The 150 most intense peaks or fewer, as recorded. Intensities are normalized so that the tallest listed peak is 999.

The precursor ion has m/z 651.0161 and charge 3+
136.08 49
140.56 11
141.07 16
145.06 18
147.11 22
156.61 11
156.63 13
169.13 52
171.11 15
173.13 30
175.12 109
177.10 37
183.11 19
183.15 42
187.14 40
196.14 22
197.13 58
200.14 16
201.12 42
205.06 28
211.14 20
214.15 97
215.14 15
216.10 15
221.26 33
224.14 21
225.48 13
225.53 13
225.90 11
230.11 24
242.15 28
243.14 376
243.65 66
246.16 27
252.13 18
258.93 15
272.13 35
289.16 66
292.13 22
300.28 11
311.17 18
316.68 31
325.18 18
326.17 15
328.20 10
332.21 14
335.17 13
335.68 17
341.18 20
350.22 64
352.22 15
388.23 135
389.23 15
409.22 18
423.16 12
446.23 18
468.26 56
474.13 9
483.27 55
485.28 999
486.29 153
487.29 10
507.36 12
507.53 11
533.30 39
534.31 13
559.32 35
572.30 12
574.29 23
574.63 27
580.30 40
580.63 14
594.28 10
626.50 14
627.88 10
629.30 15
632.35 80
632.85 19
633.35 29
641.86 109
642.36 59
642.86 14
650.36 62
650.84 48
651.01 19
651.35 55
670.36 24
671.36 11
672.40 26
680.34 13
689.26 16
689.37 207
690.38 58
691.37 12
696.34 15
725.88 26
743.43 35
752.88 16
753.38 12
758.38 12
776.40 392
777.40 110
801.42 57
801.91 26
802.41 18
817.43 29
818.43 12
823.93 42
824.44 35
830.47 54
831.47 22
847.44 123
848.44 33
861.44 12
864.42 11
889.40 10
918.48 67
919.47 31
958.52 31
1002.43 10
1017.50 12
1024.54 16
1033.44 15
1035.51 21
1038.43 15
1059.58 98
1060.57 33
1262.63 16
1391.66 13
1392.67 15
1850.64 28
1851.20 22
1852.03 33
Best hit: LVHPIEGSTTVFHSLASR (0.90)
Modifications: none
Molecular formula: C87H139N25O26
Mass error: -3.0 ppm
Share of listed intensity explained: 14%
Cleavages seen: 10 of 17
Protein match: Fatty acid synthase (FASN, P49327)
Taxon: Homo sapiens
Neutral mass: 1950.026 Da
Termini: one end was not made by the enzyme
Stretches of unproven order: G7-V11, S14-S17
Peak assignments: 175.12 y1+, 215.14 b4-H2O++, 224.14 b4++, 332.21 b3-H2O+, 335.68 y6++, 350.22 b3+, 409.22 y7++, 533.30 y5+, 534.31 y5+ isotope, 580.30 y16+++, 580.63 y16+++ isotope, 632.35 b12-H2O++, 632.85 b12-H2O++ isotope, 633.35 b12-H2O++ 2nd isotope, 651.01 precursor+++, 670.36 y6+, 671.36 y6+ isotope, 696.34 y13++, 752.88 y14++, 753.38 y14++ isotope, 801.42 y15++, 801.91 y15++ isotope, 802.41 y15++ 2nd isotope, 817.43 y7+, 818.43 y7+ isotope, 861.44 y16-NH3++, 919.47 y17++, 1262.63 y12+, 1391.66 y13+, 1392.67 y13+ isotope

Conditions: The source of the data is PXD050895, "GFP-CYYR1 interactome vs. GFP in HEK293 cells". Biological source: Homo sapiens. Protein cleavage by trypsin. Acquired on Q Exactive HF-X with HCD.